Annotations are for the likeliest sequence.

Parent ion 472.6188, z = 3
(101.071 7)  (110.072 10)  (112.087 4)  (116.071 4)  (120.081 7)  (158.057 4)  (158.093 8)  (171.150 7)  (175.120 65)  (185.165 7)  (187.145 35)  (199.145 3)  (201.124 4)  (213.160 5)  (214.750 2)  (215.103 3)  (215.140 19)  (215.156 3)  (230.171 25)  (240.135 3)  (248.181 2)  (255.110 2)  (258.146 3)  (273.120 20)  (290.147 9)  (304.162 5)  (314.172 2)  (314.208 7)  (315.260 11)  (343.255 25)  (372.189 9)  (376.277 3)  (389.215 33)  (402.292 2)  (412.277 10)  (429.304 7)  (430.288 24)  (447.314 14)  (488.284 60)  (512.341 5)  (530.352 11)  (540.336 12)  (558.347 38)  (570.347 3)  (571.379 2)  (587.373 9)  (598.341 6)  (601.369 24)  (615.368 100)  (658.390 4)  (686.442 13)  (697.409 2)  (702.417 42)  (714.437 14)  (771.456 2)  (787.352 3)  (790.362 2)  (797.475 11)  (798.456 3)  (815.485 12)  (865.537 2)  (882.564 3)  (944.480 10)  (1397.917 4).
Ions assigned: 101.071 [immonium Q], 112.087 [immonium R-NH3], 158.093 [y1-NH3], 171.150 [internal-VV-CO], 175.120 [y1], 185.165 [internal-LV-CO], 187.145 [internal-TL-CO], 199.145 [internal-VV], 201.124 [internal-VT], 213.160 [internal-LV], 215.103 [internal-VD], 215.140 [internal-TL], 230.171 [intact tag], 240.135 [internal-GVT-H2O], 258.146 [internal-GVT], 273.120 [y2-NH3], 290.147 [y2], 314.172 [internal-VVD], 314.208 [internal-VTL], 315.260 [a1], 343.255 [b1], 372.189 [y3-NH3], 389.215 [y3], 402.292 [a2], 412.277 [b2-H2O], 430.288 [b2], 488.284 [y4], 530.352 [a3], 540.336 [b3-H2O], 558.347 [b3], 587.373 [a4], 598.341 [b4-NH3], 601.369 [y5], 615.368 [b4], 686.442 [a5], 697.409 [b5-NH3], 702.417 [y6], 714.437 [b5], 797.475 [b6-H2O], 798.456 [b6-NH3], 815.485 [b6]
Leading candidate: [+229.1629]-LSQGVTLVVDR (0.99)
Chemical formula: C59[13C]4H111N16[15N]O19
Monoisotopic mass: 1414.8347 Da
Cleavages seen: 10 of 10
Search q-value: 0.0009
From protein: Thymidylate kinase (DTYMK, P23919)
Protein positions: 87-97
Observed mass: 1414.835 Da
Order taken from the database: none

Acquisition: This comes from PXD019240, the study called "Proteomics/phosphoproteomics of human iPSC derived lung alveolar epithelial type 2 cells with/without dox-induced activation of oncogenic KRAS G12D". The sample analysed here came from Homo sapiens. Conditions of this sample: strain: iPSC line with NKX2-1 GFP and SFTPC tdTomato reporters; material: iPSC-derived alveolar epithelial type 2 cells; genotype: doxycycline-inducible KRAS G12D in AAVS1; extract: whole proteome; tmt mix: doxycycline vs vehicle. Digest: trypsin. MS instrument: Q Exactive HF-X. These are deconvoluted peaks, so an ion of higher charge, the precursor included, can appear at its 1+ m/z.